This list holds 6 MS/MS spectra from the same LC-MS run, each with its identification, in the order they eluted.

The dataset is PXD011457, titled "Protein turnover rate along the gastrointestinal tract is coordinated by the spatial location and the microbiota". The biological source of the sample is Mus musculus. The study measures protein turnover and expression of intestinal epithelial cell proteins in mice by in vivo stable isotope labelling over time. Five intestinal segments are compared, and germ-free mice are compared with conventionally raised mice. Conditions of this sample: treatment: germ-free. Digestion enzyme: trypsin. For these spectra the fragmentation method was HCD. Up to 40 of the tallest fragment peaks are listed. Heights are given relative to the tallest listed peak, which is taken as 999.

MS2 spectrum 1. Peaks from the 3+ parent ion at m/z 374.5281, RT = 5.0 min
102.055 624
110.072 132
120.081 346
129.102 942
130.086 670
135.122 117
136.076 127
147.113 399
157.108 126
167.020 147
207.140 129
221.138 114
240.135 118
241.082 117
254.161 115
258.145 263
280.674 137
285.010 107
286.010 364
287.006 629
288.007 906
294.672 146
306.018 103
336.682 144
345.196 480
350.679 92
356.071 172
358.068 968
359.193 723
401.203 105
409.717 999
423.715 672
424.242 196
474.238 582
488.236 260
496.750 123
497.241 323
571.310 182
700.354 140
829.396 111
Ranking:
  RRQFEEEK, probability 0.99
Modified residues: none
From protein: Septin-7 (Septin7, O55131)
Protein positions: 400-407
Explained peaks: [(147.113, "y1"), (157.108, "b2²⁺"), (221.138, "b3²⁺"), (294.672, "b4²⁺"), (359.193, "b5²⁺"), (423.715, "b6²⁺"), (488.236, "b7²⁺"), (129.102, "y1-H2O"), (130.086, "y1-NH3"), (258.145, "y2-H2O"), (424.242, "b3-NH3"), (571.310, "b4-NH3"), (700.354, "b5-NH3"), (350.679, "b5-NH3²⁺"), (829.396, "b6-NH3"), (102.055, "immonium E"), (120.081, "immonium F")]

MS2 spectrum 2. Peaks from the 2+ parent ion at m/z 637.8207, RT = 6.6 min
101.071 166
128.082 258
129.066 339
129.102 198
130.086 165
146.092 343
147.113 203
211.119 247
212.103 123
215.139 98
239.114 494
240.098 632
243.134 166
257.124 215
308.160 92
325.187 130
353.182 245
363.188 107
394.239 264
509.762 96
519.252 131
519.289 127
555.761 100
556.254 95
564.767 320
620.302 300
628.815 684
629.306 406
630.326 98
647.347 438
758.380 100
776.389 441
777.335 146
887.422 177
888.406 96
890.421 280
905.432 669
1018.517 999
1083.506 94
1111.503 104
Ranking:
  QQLEEQRSEK, probability 0.99
Modified residues: none
From protein: Caldesmon 1 (Cald1, E9QA15)
Protein positions: 367-376
Explained peaks: [(147.113, "y1"), (363.188, "y3"), (519.289, "y4"), (647.347, "y5"), (776.389, "y6"), (905.432, "y7"), (1018.517, "y8"), (509.762, "y8²⁺"), (257.124, "b2"), (564.767, "b9²⁺"), (129.102, "y1-H2O"), (130.086, "y1-NH3"), (630.326, "y5-NH3"), (758.380, "y6-H2O"), (887.422, "y7-H2O"), (888.406, "y7-NH3"), (239.114, "b2-H2O"), (240.098, "b2-NH3"), (353.182, "b3-NH3"), (1111.503, "b9-NH3"), (555.761, "b9-H2O²⁺"), (556.254, "b9-NH3²⁺"), (101.071, "a1"), (628.815, "prec-H2O²⁺"), (629.306, "prec-NH3²⁺"), (215.139, "LE-CO internal"), (243.134, "LE internal")]

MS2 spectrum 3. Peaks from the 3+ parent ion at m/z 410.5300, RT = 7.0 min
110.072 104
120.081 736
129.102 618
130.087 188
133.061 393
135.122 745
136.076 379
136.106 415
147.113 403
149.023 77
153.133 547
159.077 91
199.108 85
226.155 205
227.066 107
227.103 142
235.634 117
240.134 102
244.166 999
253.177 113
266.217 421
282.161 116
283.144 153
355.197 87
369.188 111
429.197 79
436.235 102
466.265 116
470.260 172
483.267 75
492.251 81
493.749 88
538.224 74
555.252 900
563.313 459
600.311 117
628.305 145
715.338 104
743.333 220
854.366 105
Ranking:
  DQDSRSAPEPK, probability 0.99
Modified residues: none
From protein: Eukaryotic translation initiation factor 4B (Eif4b, Q8BGD9)
Protein positions: 567-577
Explained peaks: [(147.113, "y1"), (244.166, "y2"), (470.260, "y4"), (235.634, "y4²⁺"), (436.235, "y8²⁺"), (493.749, "y9²⁺"), (129.102, "y1-H2O"), (130.087, "y1-NH3"), (226.155, "y2-H2O"), (355.197, "y3-H2O"), (227.066, "b2-NH3")]

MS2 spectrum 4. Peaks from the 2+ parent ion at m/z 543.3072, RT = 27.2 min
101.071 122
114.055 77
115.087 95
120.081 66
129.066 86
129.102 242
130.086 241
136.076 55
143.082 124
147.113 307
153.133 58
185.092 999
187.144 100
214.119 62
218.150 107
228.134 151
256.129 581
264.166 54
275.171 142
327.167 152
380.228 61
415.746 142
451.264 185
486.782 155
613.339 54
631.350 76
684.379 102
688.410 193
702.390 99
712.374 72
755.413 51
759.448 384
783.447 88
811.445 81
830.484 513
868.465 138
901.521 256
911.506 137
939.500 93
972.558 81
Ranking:
  (+42.01)-AAAAASRAVGAK, probability 0.99
Modified residues: acetylation on the N-terminus
From protein: NADH dehydrogenase [ubiquinone] 1 alpha subcomplex subunit 2 (Ndufa2, Q9CQ75)
Protein positions: 2-13
Explained peaks: [(147.113, "y1"), (218.150, "y2"), (275.171, "y3"), (688.410, "y7"), (759.448, "y8"), (380.228, "y8²⁺"), (830.484, "y9"), (415.746, "y9²⁺"), (901.521, "y10"), (451.264, "y10²⁺"), (972.558, "y11"), (486.782, "y11²⁺"), (114.055, "b1"), (185.092, "b2"), (256.129, "b3"), (327.167, "b4"), (712.374, "b8"), (811.445, "b9"), (868.465, "b10"), (939.500, "b11"), (129.102, "y1-H2O"), (130.086, "y1-NH3"), (228.134, "a3"), (684.379, "a8"), (783.447, "a9"), (911.506, "a11"), (101.071, "GA-CO internal"), (115.087, "AA-CO internal"), (129.066, "GA internal"), (143.082, "AA internal"), (214.119, "AAA internal")]

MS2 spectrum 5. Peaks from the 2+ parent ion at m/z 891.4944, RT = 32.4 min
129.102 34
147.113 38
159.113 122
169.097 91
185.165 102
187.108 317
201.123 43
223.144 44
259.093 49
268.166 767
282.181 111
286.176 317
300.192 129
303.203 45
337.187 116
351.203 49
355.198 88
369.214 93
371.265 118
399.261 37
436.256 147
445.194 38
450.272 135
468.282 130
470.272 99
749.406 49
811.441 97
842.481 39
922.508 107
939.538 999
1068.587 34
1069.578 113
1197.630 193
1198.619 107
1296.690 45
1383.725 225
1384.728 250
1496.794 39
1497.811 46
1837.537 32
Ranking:
  VSVISVEEPPQRSAGVK, probability 0.99
Modified residues: none
From protein: Electron transfer flavoprotein subunit beta (Etfb, Q9DCW4)
Protein positions: 222-238
Explained peaks: [(147.113, "y1"), (303.203, "y3"), (842.481, "y8"), (939.538, "y9"), (470.272, "y9²⁺"), (1068.587, "y10"), (1197.630, "y11"), (1296.690, "y12"), (1383.725, "y13"), (187.108, "b2"), (286.176, "b3"), (399.261, "b4"), (129.102, "y1-H2O"), (922.508, "y9-NH3"), (169.097, "b2-H2O"), (268.166, "b3-H2O"), (468.282, "b5-H2O"), (159.113, "a2"), (371.265, "a4"), (201.123, "IS internal"), (259.093, "EE internal"), (282.181, "SVI-H2O internal"), (300.192, "SVI internal"), (445.194, "SVEE internal"), (1384.728, "y13 M+1")]

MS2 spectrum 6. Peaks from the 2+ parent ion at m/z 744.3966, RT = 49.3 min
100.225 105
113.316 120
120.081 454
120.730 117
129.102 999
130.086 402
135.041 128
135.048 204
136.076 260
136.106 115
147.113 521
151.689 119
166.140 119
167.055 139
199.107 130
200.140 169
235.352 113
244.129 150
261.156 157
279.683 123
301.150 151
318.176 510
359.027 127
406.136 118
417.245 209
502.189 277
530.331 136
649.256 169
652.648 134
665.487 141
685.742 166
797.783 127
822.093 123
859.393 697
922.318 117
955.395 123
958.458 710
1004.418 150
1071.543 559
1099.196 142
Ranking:
  DRDDFPIVLVGNK, probability 0.99
Modified residues: none
From protein: Ras-related protein R-Ras (Rras, P10833)
Protein positions: 131-143
Explained peaks: [(147.113, "y1"), (261.156, "y2"), (318.176, "y3"), (417.245, "y4"), (530.331, "y5"), (502.189, "b4"), (649.256, "b5"), (859.393, "b7"), (958.458, "b8"), (1071.543, "b9"), (129.102, "y1-H2O"), (130.086, "y1-NH3"), (244.129, "y2-NH3"), (301.150, "y3-NH3"), (120.081, "immonium F")]